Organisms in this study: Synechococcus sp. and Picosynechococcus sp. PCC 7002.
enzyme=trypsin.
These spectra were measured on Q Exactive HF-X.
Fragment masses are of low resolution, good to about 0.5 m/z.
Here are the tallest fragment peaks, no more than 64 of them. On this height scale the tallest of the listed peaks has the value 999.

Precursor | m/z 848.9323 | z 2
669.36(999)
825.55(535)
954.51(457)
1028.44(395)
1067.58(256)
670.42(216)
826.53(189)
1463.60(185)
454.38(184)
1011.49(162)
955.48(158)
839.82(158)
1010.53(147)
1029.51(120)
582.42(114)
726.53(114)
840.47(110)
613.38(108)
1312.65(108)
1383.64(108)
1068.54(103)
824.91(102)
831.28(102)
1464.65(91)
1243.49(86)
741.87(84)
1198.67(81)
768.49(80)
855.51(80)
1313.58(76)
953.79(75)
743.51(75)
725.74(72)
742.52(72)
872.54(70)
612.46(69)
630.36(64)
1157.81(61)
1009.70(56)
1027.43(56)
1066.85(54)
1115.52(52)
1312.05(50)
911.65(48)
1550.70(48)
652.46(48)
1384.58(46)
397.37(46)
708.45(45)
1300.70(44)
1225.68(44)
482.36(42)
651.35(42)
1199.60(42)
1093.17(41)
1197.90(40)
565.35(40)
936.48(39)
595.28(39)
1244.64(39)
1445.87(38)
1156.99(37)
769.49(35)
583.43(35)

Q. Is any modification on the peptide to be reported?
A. No, none.

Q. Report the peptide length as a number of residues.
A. 16 residues in total.

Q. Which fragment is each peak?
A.
| m/z | ion |
|---|---|
| 397.37 | y3 |
| 454.38 | y4 |
| 482.36 | b5-NH3 |
| 565.35 | y5-NH3 |
| 582.42 | y5 |
| 583.43 | y5 isotope |
| 612.46 | b6-H2O |
| 613.38 | b6-NH3 |
| 630.36 | b6 |
| 651.35 | y6-H2O |
| 652.46 | y6-NH3 |
| 669.36 | y6 |
| 670.42 | y6 isotope |
| 726.53 | b7-NH3 |
| 741.87 | y14++ |
| 743.51 | b7 |
| 768.49 | y7 |
| 769.49 | y7 isotope |
| 825.55 | y8 |
| 826.53 | y8 isotope |
| 839.82 | precursor-H2O++ |
| 855.51 | b8-NH3 |
| 872.54 | b8 |
| 911.65 | b9-H2O |
| 936.48 | y9-H2O |
| 954.51 | y9 |
| 955.48 | y9 isotope |
| 1010.53 | b10-H2O |
| 1011.49 | b10-NH3 |
| 1028.44 | b10 |
| 1029.51 | b10 isotope |
| 1067.58 | y10 |
| 1068.54 | y10 isotope |
| 1115.52 | b11 |
| 1198.67 | y11 |
| 1199.60 | y11 isotope |
| 1225.68 | b12-H2O |
| 1243.49 | b12 |
| 1244.64 | b12 isotope |
| 1300.70 | b13 |
| 1312.65 | y12 |
| 1313.58 | y12 isotope |
| 1383.64 | y13 |
| 1384.58 | y13 isotope |
| 1445.87 | b14-H2O |
| 1463.60 | b14 |
| 1464.65 | b14 isotope |
| 1550.70 | b15 |

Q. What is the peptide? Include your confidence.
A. TLVANMIEGVSQGYSK [very high]

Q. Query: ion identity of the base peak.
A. The annotation at m/z 669.36 is y6, which stands for the last 6 residues (SQGYSK), charge 1+.

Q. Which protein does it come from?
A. Large ribosomal subunit protein uL6 (rplF, B1XJJ3, Picosynechococcus sp.), residues 70 to 85.

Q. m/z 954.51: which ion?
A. m/z 954.51 is due to y9, that is, the last 9 residues (EGVSQGYSK), charge 1+.

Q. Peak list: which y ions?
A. y3, y4, y5, y6, y7, y8, y9, y10, y11, y12, y13 and y14.